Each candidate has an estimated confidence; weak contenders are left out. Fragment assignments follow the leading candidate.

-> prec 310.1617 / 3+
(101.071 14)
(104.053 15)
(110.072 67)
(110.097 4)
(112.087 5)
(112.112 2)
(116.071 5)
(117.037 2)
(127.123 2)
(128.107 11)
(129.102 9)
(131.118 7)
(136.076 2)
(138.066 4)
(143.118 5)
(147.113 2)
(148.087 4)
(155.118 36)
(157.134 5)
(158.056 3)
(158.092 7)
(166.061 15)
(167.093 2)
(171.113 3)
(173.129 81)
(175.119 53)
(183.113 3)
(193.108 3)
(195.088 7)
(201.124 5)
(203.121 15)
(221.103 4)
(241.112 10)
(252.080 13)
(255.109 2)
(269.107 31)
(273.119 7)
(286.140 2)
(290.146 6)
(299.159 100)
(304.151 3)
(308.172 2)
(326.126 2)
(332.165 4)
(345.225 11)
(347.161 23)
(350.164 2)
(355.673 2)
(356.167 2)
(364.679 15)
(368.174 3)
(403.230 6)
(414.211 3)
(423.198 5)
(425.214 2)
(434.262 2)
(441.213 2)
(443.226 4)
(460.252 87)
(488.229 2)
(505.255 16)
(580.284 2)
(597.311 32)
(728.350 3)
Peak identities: 175.119: y1; 290.146: y2; 403.230: y3; 460.252: y4; 597.311: y5; 299.159: y5^2+; 728.350: y6; 364.679: y6^2+; 414.211: y7^2+; 201.124: b2; 332.165: b3; 158.092: y1-17; 273.119: y2-17; 443.226: y4-17; 580.284: y5-17; 355.673: y6-18^2+; 356.167: y6-17^2+; 183.113: b2-18; 173.129: a2; 143.118: internal GL-28; 167.093: internal HG-28; 171.113: internal GL; 195.088: internal HG; 241.112: internal MH-28; 269.107: internal MH; 286.140: internal GLD; 308.172: internal HGL; 326.126: internal MHG; 368.174: internal VMH; 423.198: internal HGLD; 104.053: immonium M; 110.072: immonium H; 112.087: immonium R-17
Sequence: TVMHGLDR [99%]
Modified residues: none; Elemental formula: C38H65N13O12S; Bonds covered: 7 of 7; Precursor neutral mass: 927.463 Da; Stretches of unproven order: none

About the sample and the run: Species sampled: Salmo salar. Sample conditions: material: blood serum. Cleaved with trypsin. Fragment spectra were generated by HCD and measured on Q Exactive.